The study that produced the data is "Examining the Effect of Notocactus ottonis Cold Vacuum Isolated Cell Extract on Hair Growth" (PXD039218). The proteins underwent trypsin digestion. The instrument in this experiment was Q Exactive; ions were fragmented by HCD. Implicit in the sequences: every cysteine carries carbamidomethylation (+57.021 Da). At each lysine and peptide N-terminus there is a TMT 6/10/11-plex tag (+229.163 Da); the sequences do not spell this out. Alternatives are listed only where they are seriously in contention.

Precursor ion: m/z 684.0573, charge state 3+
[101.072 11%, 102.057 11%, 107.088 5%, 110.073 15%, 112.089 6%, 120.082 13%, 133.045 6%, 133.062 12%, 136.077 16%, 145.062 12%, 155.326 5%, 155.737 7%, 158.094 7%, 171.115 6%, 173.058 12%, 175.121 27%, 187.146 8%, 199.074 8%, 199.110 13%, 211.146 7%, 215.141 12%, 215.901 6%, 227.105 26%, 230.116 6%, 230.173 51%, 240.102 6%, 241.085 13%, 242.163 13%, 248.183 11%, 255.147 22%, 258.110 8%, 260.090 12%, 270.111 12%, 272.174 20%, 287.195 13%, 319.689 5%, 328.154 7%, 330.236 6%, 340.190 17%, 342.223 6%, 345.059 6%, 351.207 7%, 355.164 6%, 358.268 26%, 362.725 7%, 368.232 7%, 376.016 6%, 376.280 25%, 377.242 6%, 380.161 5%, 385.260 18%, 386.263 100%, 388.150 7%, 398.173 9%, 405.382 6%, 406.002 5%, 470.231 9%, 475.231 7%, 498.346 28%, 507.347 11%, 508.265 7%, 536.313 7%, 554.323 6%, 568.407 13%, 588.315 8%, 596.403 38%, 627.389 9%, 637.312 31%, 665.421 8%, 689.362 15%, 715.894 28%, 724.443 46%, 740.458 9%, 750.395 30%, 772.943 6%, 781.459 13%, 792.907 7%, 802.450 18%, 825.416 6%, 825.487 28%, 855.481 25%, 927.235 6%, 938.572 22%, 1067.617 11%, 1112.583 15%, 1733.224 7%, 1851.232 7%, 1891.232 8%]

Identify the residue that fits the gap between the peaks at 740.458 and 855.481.
Between the peaks lies a gap of 115.023, matching aspartate (D), for which the residue mass is 115.027.

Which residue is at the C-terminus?
Arginine, i.e. R.

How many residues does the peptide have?
It has 17 residues.

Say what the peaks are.
386.26 [b2]; 230.17 [tag ion]; 724.44 [y6]; 596.40 [b4]; 825.49 [y7]; 498.35 [y4]; 175.12 [y1]; 227.11 [internal PE]; 358.27 [a2]; 855.48 [b7]; 938.57 [y8]; 255.15 [y2-NH3]; 272.17 [y2]; 385.26 [y3]; 340.19 [internal PEL]; 1112.58 [b9]; 199.11 [internal TP]; 568.41 [a4]; 287.20 [b1]; 145.06 [internal SG]; 215.14 [internal IT]; 260.09 [internal SGD]; 173.06 [internal GD]; 101.07 [Imm-Q]; 102.06 [Imm-E]; 1067.62 [y9]; 740.46 [b6]; 470.23 [internal PLSGD]; 627.39 [y5]; 187.15 [internal IT-CO]; 665.42 [b5-H2O]; 258.11 [internal QE]; 362.73 [y6(2+)]; 368.23 [y3-NH3]; 211.15 [internal PL]; 328.15 [internal TPE]; 158.09 [y1-NH3]; 388.15 [internal SGDQ]; 230.12 [internal QE-CO]; 171.12 [internal TP-CO]; 112.09 [Imm-R-NH3]; 240.10 [internal QE-H2O]

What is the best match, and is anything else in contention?
1) GVPLSGDQEITPELLPR: 99%

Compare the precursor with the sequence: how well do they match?
Theoretical m/z 684.0509; mass error +9.3 ppm.

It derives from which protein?
Sphingosine kinase 2 (Sphk2, Q9JIA7, Mus musculus), residues 128 to 144.

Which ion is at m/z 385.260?
m/z 385.260 is labelled y3, which refers to the last 3 residues (LPR), charge 1+.

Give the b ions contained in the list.
b1, b2, b4, b6, b7 and b9.